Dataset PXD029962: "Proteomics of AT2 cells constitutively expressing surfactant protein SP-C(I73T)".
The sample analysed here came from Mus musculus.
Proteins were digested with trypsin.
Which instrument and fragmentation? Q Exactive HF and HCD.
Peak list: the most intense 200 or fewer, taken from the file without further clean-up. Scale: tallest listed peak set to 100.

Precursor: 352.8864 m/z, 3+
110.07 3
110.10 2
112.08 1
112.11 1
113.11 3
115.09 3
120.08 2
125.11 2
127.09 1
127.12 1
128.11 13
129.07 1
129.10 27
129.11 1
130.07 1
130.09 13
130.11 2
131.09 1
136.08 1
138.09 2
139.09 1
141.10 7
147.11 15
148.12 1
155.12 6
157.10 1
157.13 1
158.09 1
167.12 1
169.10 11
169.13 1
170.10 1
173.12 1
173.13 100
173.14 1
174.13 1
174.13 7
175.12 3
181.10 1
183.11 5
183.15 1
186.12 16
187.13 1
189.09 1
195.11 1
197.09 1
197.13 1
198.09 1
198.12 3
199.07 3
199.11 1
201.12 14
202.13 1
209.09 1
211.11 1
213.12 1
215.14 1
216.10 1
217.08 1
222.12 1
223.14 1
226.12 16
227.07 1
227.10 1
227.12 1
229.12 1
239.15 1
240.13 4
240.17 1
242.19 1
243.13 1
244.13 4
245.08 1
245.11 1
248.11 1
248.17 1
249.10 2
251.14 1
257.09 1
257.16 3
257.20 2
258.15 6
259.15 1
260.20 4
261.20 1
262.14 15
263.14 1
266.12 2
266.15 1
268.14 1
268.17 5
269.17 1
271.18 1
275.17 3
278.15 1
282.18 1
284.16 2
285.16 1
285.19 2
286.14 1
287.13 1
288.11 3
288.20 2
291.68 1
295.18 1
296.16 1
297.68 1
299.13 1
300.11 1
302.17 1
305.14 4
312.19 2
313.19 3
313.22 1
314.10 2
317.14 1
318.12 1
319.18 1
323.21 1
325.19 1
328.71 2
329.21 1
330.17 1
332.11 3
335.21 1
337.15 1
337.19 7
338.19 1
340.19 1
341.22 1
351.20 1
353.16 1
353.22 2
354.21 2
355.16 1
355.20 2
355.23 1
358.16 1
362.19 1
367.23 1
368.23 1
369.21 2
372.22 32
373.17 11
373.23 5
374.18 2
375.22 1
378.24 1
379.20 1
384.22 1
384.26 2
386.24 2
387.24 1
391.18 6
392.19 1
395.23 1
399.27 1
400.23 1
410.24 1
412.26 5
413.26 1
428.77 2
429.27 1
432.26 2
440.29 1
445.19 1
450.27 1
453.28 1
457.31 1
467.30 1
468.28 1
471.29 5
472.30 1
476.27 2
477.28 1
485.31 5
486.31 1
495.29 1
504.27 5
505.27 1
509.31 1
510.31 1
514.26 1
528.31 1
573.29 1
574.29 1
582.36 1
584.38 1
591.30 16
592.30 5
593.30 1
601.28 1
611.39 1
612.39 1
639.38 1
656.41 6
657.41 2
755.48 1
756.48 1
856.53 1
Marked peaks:
147.11 → y1
275.17 → y2
138.09 → y2++
372.22 → y3
485.31 → y4
656.41 → y5
328.71 → y5++
755.48 → y6
378.24 → y6++
856.53 → y7
428.77 → y7++
201.12 → b2
302.17 → b3
129.10 → y1-H2O
130.09 → y1-NH3
257.16 → y2-H2O
258.15 → y2-NH3
354.21 → y3-H2O
355.20 → y3-NH3
467.30 → y4-H2O
468.28 → y4-NH3
639.38 → y5-NH3
183.11 → b2-H2O
284.16 → b3-H2O
173.13 → a2
198.12 → int PQ-CO
226.12 → int PQ
257.20 → int K(carb)I-CO
271.18 → int VK(carb)
285.19 → int K(carb)I
384.26 → int VK(carb)I
471.29 → int VTVK(carb)
510.31 → int K(carb)IPQ
131.09 → y1-NH3 isotope
148.12 → y1 isotope
174.13 → a2 isotope
202.13 → b2 isotope
227.12 → int PQ isotope
259.15 → y2-NH3 isotope
329.21 → y5++ isotope
373.23 → y3 isotope
429.27 → y7++ isotope
472.30 → int VTVK(carb) isotope
486.31 → y4 isotope
657.41 → y5 isotope
756.48 → y6 isotope
Possible sequences:
1. TVTVK(carb)IPQK: 90%
Mods: carbamylation on K5; Molecular formula: C47H85N13O14; Calculated mass: 1055.6339 Da; Cleavages seen: 7 of 8; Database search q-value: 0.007; Species: Mus musculus; Residues whose order the peaks leave open: T1-V2